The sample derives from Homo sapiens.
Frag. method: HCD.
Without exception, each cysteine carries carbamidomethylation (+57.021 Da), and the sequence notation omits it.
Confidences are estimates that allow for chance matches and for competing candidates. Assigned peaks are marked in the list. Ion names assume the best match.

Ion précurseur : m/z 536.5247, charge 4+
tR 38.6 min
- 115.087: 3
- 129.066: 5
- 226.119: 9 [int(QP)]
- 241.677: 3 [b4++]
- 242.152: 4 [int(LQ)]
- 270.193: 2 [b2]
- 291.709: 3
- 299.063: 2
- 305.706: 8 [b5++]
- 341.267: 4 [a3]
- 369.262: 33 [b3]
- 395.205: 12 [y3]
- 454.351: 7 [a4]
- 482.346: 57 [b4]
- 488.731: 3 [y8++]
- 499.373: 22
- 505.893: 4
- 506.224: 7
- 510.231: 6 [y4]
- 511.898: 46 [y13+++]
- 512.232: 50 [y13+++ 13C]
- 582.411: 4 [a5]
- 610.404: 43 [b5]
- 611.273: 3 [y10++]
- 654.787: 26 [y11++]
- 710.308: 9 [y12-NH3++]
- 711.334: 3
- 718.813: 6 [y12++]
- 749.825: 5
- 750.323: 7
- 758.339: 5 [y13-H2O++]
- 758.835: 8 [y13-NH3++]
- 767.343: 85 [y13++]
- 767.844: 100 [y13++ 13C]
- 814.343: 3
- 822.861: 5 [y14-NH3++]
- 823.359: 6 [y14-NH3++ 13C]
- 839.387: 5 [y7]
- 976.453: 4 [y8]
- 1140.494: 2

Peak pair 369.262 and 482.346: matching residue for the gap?
The two peaks differ by 113.084; this matches leucine or isoleucine (L/I), residue mass 113.084.

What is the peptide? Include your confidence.
RLVLQPQSNMHETVDGYR
Confidence in the match: 99%

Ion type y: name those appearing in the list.
y3, y4, y7, y8, y10, y11, y12 and y13.

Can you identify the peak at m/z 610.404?
m/z 610.404 corresponds to b5, i.e. the first 5 residues (RLVLQ), charge 1+.

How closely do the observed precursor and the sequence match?
That is an error of +2.6 ppm, since the calculated m/z is 536.5233.

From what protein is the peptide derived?
Exocyst complex component 6 (EXOC6, Q8TAG9), residues 315 to 332.